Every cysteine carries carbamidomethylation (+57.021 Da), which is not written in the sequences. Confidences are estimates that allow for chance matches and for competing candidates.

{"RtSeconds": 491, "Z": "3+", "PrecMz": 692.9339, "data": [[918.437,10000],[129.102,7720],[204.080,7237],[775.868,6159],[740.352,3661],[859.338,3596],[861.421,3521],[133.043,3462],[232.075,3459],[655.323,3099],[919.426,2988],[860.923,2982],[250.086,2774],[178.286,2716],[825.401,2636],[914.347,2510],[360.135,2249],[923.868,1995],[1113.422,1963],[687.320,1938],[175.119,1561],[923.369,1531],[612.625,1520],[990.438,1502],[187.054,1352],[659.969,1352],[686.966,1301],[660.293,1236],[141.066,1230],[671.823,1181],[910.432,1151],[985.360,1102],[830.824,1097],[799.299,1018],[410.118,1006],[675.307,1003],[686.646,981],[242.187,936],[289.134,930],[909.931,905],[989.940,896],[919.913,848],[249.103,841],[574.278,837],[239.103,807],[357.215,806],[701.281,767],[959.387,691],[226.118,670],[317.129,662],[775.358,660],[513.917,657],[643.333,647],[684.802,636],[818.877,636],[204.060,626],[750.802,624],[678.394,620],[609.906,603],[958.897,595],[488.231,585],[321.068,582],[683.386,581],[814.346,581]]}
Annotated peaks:
250.086  y2
410.118  y3
799.299  y6
985.360  y8
1113.422  y10
701.281  y12^2
750.802  y13^2
830.824  y14^2
859.338  y15^2
923.369  y16^2
958.897  y17^2
232.075  b2
360.135  b3
914.347  b16^2
133.043  a1
204.080  a2
317.129  internal-GCV
923.868  y16^2+i
Plausible peptides:
1) CAQGCVCKGAADKCTCCA	very high, 99%
Modified residues: only the fixed ones | Explained intensity: 32% | Protein match: Metallothionein-1 (Mt1, P02802) | Location: 44-61 | Organism: Mus musculus | Observed mass: 2075.780 Da | Residues the ladder does not order: C7-K8, G9-A10, A11-D12, K13-T15, C17-A18

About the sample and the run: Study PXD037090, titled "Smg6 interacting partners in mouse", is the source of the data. The sample under study is from Mus musculus. Adult mouse testis lysate in nondenaturing buffer; IP with anti-SMG6, anti-SMG7 or rabbit IgG on Dynabeads Protein G; washed; nanoLC (C18, 30 min gradient) Orbitrap MS with HCD data-dependent acquisition. Conditions of this sample: material: chromatoid body from testis; genotype: Smg6 germ-cell conditional knockout (Ngn3-Cre); extract: DDX4 immunoprecipitation (chromatoid body isolation). The protease here was trypsin. Peptides were fragmented with HCD and the spectra were recorded on LTQ Orbitrap Elite.